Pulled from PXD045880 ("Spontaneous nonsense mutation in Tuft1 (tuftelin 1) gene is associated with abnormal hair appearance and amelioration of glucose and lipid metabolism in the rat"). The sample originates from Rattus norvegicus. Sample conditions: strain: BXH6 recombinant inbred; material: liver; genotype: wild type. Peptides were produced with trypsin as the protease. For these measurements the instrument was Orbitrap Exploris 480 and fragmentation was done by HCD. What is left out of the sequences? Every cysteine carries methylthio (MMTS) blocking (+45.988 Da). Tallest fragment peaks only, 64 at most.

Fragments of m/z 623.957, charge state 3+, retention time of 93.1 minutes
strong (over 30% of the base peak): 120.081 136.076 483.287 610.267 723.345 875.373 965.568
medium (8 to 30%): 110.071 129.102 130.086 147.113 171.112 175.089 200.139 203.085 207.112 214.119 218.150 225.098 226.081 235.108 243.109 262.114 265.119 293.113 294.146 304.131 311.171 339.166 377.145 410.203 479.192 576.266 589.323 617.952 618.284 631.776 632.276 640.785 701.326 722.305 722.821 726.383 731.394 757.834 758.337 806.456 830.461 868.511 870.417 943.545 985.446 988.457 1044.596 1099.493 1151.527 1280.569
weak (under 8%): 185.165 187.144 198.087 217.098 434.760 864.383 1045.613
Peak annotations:
ion	m/z
y1 +K	147.113
y2 +A	218.150
y5 +LEE	589.323
y6 +H	726.383
y7 +C	875.373
y8 +L	988.457
y9 +Y	1151.527
y9^2+	576.266
y10 +E	1280.569
y10^2+	640.785
y11^2+ +Y	722.305
y12^2+ +A	757.834
b2 +QN	243.109
y1-H2O	129.102
y1-NH3	130.086
y2-H2O	200.139
y10-H2O^2+	631.776
b2-H2O	225.098
b2-NH3	226.081
b3-NH3	339.166
b4-NH3	410.203
b6-H2O	701.326
b7-H2O	864.383
b10-H2O^2+	632.276
precursor-H2O^3+	617.952
precursor-NH3^3+	618.284
immonium H	110.071
immonium Y	136.076
y12^2+ 13C	758.337
Top hit: QNIAYEYLCHLEEAK
Confidence: 0.99
Alternatives: -
PTMs: only the fixed ones; Elemental formula: C82H124N20O26S2; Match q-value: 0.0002; Source protein: IQ motif containing GTPase activating protein 2 (Iqgap2, A0A8I6AM38); Location: 34-48; Residues the ladder does not order: Q1-N2, L11-E13
Likely co-fragmented peptide: MATLVQDILDK/2 at m/z 623.84, with b2 203.085, b3 304.131, y6 731.394, y7 830.461, y8 943.545, y9 1044.596